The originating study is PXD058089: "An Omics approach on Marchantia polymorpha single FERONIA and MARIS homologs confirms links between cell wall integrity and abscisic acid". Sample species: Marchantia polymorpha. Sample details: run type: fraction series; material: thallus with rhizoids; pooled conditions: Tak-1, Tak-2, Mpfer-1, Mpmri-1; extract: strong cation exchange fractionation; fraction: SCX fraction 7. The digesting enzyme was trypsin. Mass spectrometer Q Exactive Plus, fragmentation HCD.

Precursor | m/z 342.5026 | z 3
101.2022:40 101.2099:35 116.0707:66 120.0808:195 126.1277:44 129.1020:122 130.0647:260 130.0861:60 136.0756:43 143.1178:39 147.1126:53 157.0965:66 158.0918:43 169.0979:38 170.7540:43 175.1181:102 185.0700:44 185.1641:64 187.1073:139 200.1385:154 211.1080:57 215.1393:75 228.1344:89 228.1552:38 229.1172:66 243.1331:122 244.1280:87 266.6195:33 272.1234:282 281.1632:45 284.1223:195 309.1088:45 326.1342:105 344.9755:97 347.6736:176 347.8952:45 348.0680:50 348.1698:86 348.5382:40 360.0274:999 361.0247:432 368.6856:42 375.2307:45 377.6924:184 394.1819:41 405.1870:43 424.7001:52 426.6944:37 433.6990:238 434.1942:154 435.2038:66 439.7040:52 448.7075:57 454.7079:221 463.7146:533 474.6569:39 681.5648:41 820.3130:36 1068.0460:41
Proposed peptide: VGDVIESIR, carrying a calcium ion in place of two protons (+37.947 Da) at an undetermined site
Conf.: 90%
Competing matches: none in contention
Measured neutral mass: 1024.486 Da
Fragment annotation: {"a2": 129.1020, "b2": 157.0965, "y1-NH3": 158.0918, "y1": 175.1181, "a3": 244.1280, "b3": 272.1234, "y6-H2O²⁺": 368.6856, "y3": 375.2307, "y6²⁺": 377.6924, "y7-NH3²⁺": 426.6944, "y7²⁺": 435.2038, "y8-H2O²⁺": 454.7079, "y8²⁺": 463.7146}